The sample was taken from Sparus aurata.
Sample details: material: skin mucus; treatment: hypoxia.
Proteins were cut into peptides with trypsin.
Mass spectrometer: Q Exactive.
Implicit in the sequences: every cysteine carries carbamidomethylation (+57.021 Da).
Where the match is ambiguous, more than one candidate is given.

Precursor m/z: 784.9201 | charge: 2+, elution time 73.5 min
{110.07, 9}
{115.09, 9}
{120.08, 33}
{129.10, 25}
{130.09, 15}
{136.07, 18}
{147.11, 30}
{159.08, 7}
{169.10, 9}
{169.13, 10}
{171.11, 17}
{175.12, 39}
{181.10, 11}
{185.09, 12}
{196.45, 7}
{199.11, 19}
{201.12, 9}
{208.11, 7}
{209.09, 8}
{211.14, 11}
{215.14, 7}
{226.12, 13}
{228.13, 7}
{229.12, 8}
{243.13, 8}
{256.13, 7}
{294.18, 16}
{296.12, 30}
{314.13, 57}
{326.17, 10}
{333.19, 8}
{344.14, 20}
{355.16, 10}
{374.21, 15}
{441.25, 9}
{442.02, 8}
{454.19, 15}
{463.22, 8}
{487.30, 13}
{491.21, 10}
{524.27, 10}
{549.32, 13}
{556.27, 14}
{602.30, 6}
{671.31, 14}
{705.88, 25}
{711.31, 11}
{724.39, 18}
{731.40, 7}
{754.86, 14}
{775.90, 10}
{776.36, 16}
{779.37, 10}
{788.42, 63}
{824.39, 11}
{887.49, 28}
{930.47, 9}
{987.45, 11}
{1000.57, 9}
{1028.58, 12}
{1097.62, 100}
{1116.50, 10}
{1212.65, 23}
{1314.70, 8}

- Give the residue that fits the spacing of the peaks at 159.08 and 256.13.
  Gap 97.05: proline (P), residue mass 97.05.

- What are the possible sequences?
  GTPTDPLVGEQVVTR (secure, 99%)

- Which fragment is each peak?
  159.08 (b2), 175.12 (y1), 228.13 (a3), 256.13 (b3), 296.12 (internal-PTD-H2O), 314.13 (internal-PTD), 326.17 (internal-DPL), 454.19 (b5-H2O), 524.27 (internal-PTDPL), 549.32 (y10++), 705.88 (y13++), 731.40 (y6), 788.42 (y7), 887.49 (y8), 1000.57 (y9), 1097.62 (y10), 1212.65 (y11)
Another precursor seems to contribute: LNPQEYLTSTSCR, charge 2, m/z 784.87; its peaks: 711.31 (y6), 824.39 (y7), 987.45 (y8), 1116.50 (y9)